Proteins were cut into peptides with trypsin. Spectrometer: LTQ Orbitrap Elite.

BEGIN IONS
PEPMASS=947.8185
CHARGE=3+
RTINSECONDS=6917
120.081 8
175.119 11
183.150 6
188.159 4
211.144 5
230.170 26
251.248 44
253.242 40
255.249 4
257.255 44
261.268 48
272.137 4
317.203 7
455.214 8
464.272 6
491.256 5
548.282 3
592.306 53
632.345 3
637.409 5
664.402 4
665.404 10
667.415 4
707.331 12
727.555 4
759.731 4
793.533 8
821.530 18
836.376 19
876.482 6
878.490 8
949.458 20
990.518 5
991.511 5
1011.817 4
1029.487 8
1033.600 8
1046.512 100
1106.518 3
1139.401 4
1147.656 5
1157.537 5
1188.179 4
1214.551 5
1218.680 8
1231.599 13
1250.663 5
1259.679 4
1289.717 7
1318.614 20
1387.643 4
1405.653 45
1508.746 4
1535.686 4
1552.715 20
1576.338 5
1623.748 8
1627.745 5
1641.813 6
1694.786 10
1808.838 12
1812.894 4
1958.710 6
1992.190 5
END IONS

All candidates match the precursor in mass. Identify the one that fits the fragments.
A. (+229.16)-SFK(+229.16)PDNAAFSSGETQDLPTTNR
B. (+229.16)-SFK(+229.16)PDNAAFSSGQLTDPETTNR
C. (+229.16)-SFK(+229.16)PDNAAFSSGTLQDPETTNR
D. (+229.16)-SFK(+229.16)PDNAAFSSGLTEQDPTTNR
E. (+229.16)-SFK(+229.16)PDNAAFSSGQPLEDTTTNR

(E)
Matched b and y ions by option: 16 for A, 17 for B, 16 for C, 16 for D and 21 for E.

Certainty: 0.99
Explained peaks: 1046.512: y9 | 592.306: y5 | 1405.653: y13 | 230.170: intact tag | 1552.715: y14 | 949.458: y8 | 1318.614: y12 | 836.376: y7 | 821.530: b3 | 1231.599: y11 | 1808.838: y17 | 707.331: y6 | 175.119: y1 | 1694.786: y16 | 120.081: imm(F) | 455.214: int. PLED | 1623.748: y15 | 793.533: a3 | 1033.600: b5 | 1029.487: y9-NH3 | 1218.680: b7 | 317.203: b1 | 1289.717: b8 | 464.272: b2 | 183.150: int. PL-CO | 211.144: int. PL | 1157.537: y10-NH3 | 491.256: y4 | 1147.656: b6 | 1214.551: y11-NH3 | 1535.686: y14-NH3 | 1387.643: y13-H2O | 272.137: y2-NH3